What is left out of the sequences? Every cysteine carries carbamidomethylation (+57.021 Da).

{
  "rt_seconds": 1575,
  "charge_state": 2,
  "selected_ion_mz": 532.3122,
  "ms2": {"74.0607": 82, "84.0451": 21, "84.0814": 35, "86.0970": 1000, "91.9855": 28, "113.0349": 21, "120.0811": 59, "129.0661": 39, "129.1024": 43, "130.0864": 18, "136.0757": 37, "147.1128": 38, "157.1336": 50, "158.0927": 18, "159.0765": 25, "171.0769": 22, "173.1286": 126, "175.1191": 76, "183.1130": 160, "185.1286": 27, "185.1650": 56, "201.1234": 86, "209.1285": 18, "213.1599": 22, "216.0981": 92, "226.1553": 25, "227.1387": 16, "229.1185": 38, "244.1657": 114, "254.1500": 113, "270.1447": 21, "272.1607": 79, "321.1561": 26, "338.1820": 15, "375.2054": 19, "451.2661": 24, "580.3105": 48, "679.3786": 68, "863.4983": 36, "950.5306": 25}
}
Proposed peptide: ISALVEIYR [99%]
Molecular formula: C49H82N12O14
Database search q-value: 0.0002
Protein match: DNA-directed RNA polymerase subunit beta (rpoB, A0A1Q1L9C9)
Organism: Vibrio anguillarum
Ion assignments: 84.0451 = immonium E-H2O, 86.0970 = immonium L/I, 136.0757 = immonium Y, 157.1336 = internal AL-CO, 158.0927 = y1-NH3, 159.0765 = internal SA, 173.1286 = a2, 175.1191 = y1, 183.1130 = b2-H2O, 185.1286 = internal AL, 185.1650 = internal LV-CO, 201.1234 = b2, 213.1599 = internal LV, 229.1185 = internal VE, 244.1657 = a3, 254.1500 = b3-H2O, 272.1607 = b3, 321.1561 = y2-NH3, 338.1820 = y2, 451.2661 = y3, 580.3105 = y4, 679.3786 = y5, 863.4983 = y7, 950.5306 = y8

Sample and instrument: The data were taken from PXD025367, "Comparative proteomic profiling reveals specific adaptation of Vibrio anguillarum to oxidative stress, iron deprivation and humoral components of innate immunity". The sample was prepared from Vibrio anguillarum. The proteins had been digested by trypsin. The instrument in this experiment was Q Exactive; ions were fragmented by HCD.